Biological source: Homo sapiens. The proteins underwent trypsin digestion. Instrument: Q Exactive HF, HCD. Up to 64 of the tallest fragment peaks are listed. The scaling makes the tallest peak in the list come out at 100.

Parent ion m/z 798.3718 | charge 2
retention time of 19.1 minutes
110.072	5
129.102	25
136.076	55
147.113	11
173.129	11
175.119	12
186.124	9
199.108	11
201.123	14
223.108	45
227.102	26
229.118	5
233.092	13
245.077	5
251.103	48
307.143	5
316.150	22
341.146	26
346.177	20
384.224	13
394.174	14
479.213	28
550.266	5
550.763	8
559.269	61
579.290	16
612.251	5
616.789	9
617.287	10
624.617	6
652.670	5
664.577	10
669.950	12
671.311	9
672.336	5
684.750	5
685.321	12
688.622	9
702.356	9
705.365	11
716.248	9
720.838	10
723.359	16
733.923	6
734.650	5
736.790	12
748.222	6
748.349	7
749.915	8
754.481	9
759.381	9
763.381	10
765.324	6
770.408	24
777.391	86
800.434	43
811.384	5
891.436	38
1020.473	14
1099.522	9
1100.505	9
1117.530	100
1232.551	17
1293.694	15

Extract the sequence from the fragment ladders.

The neutral mass calculated from the precursor m/z 798.3718 and charge 2+ is 1594.729 Da.

y series, reading in from the C-terminus, initial value water plus a proton (19.018):
y1 147.113: +128.095 = K
y2 307.143: +160.030 = C(+57.02)
y3 394.174: +87.031 = S
y4 579.290: +185.116 = K(+57.02)
y6 777.391: +198.101 = a mass that would fit P + T
y7 891.436: +114.045 = N
y8 1020.473: +129.037 = E
y9 1117.530: +97.057 = P
y10 1232.551: +115.021 = D
Taking the last y ion from MH+ leaves 363.19 = a stretch that the mass alone does not identify

Start at 1.007 (a proton) and follow the b series from the N-terminus:
b2 251.103: +250.096 = a mass that would fit S + Y
b4 479.213: +228.110 = a mass that would fit D + L/I, or E + V, or M + P

The complement of y 1232.551 lies 113.09 from b 251.103: L/I

These singly charged ions give only part of the sequence: {250.096}LDPEN{198.101}K(+57.02)SC(+57.02)K. Read L as L or I.

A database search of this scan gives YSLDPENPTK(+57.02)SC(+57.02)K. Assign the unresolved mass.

The gap of 250.096 is YS, calculated 250.095.
The gap of 198.101 is PT, calculated 198.100.
Calculated mass 1594.730 Da; observed 1594.729 Da.

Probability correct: 90%
Explained peaks:
ion	m/z
y1	147.113
y2	307.143
y3	394.174
y4	579.290
y6	777.391
y7	891.436
y8	1020.473
y9	1117.530
y9^2	559.269
y10	1232.551
y10^2	616.789
b2	251.103
b4	479.213
y1-18	129.102
y6-18	759.381
y9-18	1099.522
y9-17	1100.505
y9-18^2	550.266
b2-18	233.092
b3-18	346.177
a2	223.108
internal SL-28	173.129
internal PT	199.108
internal SL	201.123
internal PE	227.102
internal LD	229.118
internal SLD	316.150
internal PEN	341.146
internal PTK(+57.02)	384.224
Imm-Y	136.076
y10^2 13C	617.287